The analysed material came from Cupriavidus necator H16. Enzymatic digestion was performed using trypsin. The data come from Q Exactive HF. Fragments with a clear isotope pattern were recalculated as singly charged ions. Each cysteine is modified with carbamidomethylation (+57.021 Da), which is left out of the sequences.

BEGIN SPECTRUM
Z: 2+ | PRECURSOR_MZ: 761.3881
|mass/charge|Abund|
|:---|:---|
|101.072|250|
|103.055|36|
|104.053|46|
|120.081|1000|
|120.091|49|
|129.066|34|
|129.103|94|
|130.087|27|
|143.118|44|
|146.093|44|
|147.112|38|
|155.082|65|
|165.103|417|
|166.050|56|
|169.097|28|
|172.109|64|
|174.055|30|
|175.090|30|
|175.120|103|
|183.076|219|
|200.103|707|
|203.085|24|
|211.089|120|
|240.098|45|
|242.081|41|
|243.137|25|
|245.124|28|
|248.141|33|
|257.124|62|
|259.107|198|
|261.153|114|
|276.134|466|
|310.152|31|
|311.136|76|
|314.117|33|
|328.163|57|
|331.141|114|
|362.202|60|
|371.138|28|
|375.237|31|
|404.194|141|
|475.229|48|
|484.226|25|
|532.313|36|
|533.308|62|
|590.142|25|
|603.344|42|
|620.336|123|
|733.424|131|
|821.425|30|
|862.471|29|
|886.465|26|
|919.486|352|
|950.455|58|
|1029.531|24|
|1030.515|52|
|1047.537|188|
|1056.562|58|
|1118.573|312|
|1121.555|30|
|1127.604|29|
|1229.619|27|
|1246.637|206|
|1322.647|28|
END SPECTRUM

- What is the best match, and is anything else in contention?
  FQQAQGELSSALSR
Conf.: 99%

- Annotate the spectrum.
  120.081  immonium F
200.103  int QA
276.134  b2
919.486  y9
1118.573  y11
101.072  immonium Q
1246.637  y12
259.107  b2-NH3
1047.537  y10
404.194  b3
733.424  y7
620.336  y6
175.120  y1
172.109  int QA-CO
533.308  y5
257.124  int QQ
328.163  int QQA
1030.515  y10-NH3
475.229  b4
248.141  a2
375.237  y3
862.471  y8
245.124  y2-NH3
1229.619  y12-NH3
243.137  int EL
1029.531  y10-H2O

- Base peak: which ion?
  m/z 120.081 is labelled immonium F, which refers to the immonium ion of phenylalanine.

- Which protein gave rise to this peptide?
  LemA family protein (H16_A0733, Q0KDP0), residues 110 to 123.